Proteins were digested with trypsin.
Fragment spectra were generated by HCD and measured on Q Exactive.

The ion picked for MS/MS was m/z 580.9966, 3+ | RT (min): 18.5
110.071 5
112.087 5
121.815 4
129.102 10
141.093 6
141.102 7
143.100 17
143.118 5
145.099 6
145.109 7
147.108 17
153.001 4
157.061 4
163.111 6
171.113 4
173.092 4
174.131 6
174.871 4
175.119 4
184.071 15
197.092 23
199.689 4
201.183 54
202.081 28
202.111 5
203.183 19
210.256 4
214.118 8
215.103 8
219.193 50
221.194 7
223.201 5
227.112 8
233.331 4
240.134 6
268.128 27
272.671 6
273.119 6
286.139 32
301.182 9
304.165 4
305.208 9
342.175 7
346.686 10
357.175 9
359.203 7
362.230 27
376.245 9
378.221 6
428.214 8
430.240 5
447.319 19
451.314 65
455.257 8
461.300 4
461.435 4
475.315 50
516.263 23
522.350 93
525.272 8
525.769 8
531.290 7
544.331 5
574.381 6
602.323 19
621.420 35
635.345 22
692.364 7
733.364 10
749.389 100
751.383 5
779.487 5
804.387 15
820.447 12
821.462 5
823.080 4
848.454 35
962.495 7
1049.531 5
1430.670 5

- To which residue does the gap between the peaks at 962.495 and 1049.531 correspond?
  The spacing of 87.036 matches serine (S), whose residue mass is 87.032.

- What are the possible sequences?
  (itraq8)-GLC(cam)GGVNSAVAK(itraq8)
Estimated confidence: fairly high
Close rivals: nothing close

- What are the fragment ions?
  451.314 (y(1)), 522.350 (y(2)), 621.420 (y(3)), 779.487 (y(5)), 362.230 (b(1)), 475.315 (b(2)), 635.345 (b(3)), 692.364 (b(4)), 749.389 (b(5)), 848.454 (b(6)), 962.495 (b(7)), 1049.531 (b(8)), 447.319 (a(2)), 143.118 (internal AV-CO), 171.113 (internal AV), 184.071 (internal NS-H2O), 202.081 (internal NS), 214.118 (internal VN), 273.119 (internal NSA), 305.208 (tag ion)

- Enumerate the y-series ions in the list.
  y1, y2, y3 and y5.

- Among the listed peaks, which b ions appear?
  b1, b2, b3, b4, b5, b6, b7 and b8.

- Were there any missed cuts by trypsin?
  No site was missed.